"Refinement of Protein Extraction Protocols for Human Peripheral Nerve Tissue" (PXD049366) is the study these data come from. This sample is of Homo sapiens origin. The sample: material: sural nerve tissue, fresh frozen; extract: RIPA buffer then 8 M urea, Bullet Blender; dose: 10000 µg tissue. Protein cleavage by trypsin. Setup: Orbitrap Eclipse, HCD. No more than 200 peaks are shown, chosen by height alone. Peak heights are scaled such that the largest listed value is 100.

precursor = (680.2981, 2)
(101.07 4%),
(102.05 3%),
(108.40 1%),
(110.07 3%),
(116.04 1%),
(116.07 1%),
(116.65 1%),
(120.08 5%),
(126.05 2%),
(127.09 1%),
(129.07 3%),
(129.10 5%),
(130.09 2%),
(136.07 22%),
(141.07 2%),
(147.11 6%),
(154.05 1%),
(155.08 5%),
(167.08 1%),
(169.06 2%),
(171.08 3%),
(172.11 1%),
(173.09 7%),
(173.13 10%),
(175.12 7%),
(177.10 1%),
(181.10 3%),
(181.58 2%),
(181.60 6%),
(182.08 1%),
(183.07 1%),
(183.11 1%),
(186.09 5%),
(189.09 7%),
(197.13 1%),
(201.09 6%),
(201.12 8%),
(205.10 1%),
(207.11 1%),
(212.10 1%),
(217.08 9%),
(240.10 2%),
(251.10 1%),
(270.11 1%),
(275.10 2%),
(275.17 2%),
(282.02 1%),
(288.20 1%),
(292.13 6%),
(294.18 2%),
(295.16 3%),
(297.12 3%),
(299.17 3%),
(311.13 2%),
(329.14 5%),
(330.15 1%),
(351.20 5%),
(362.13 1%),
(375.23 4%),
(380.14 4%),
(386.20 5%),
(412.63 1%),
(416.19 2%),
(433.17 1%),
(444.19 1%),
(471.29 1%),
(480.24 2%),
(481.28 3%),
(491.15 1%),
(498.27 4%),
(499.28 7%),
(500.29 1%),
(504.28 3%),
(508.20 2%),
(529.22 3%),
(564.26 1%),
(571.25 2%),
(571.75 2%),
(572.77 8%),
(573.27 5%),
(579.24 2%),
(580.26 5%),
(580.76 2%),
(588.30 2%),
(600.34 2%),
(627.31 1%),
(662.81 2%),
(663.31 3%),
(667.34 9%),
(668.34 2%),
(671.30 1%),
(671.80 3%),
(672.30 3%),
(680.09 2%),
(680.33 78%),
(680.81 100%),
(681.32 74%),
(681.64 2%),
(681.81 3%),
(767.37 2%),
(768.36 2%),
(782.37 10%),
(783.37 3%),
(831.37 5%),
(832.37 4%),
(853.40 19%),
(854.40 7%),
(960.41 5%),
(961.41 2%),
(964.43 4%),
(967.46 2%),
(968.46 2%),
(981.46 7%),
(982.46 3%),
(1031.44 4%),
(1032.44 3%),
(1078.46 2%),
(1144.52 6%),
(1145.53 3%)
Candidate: AEQAEGM[Oxidation]EFGFK - 99%
Elemental formula: C59H86N14O21S
Monoisotopic mass: 1358.5813 Da
Mass error: +0.3 ppm
Bond coverage: 9 of 11
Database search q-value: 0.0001
Order not fixed by the main ion series: A1-E2, G6-M7
Assignments: 147.11 y1 | 294.18 y2 | 351.20 y3 | 498.27 y4 | 627.31 y5 | 831.37 y7 | 416.19 y7++ | 960.41 y8 | 1031.44 y9 | 580.26 y10++ | 201.09 b2 | 329.14 b3 | 529.22 b5 | 129.10 y1-H2O | 130.09 y1-NH3 | 767.37 y7-CH4SO | 571.25 y10-H2O++ | 571.75 y10-NH3++ | 183.07 b2-H2O | 311.13 b3-H2O | 173.09 a2 | 101.07 imm Q | 102.05 imm E | 120.08 imm F | 580.76 y10++ isotope | 832.37 y7 isotope | 961.41 y8 isotope | 1032.44 y9 isotope